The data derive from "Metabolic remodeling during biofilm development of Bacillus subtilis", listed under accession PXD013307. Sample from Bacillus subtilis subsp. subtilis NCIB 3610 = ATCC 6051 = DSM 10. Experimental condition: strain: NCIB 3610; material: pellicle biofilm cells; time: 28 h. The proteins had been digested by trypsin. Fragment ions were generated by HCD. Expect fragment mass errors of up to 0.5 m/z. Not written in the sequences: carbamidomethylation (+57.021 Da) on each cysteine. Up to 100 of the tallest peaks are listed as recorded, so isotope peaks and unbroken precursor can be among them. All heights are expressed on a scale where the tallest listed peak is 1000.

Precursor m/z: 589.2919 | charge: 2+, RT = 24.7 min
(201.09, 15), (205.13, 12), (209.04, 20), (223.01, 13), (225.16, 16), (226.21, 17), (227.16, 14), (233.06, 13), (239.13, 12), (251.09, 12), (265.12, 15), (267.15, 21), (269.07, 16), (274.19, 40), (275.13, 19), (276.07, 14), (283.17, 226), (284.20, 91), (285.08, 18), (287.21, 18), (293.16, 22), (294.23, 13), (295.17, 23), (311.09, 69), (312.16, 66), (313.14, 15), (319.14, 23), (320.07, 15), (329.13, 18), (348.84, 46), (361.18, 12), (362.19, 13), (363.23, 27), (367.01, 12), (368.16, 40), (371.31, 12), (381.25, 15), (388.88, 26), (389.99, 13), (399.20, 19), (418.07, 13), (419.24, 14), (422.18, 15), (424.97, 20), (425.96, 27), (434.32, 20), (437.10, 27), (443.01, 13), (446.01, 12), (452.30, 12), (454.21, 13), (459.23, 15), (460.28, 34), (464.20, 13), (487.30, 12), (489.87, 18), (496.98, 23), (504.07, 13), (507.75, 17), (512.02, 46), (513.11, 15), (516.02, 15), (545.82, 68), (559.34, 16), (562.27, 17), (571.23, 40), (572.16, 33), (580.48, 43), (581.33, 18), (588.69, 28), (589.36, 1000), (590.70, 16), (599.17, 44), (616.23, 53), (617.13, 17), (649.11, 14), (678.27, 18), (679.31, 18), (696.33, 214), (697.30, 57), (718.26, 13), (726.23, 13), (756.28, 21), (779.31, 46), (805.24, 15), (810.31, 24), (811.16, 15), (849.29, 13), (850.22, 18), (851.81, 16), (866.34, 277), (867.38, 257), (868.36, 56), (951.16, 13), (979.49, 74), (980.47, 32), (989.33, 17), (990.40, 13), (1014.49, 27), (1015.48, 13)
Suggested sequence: YFGNPSSLHR [firm, 99%]
PTMs: none | Theoretical neutral mass: 1176.5676 Da | Backbone bonds with an ion: 6 of 9 | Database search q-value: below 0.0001 | Species: Bacillus subtilis
Assigned peaks: 866.34 = b(8), 867.38 = y(8), 283.17 = a(2), 696.33 = y(6), 311.09 = b(2), 312.16 = y(2), 697.30 = y(6)+i, 868.36 = y(8)+i, 348.84 = y(6)^2, 599.17 = y(5), 580.48 = precursor-H2O^2, 368.16 = b(3), 1014.49 = y(9), 810.31 = y(7), 295.17 = y(2)-NH3, 293.16 = b(2)-H2O, 679.31 = y(6)-NH3, 562.27 = b(5)-NH3, 811.16 = y(7)+i, 1015.48 = y(9)+i, 464.20 = b(4)-H2O, 454.21 = a(4)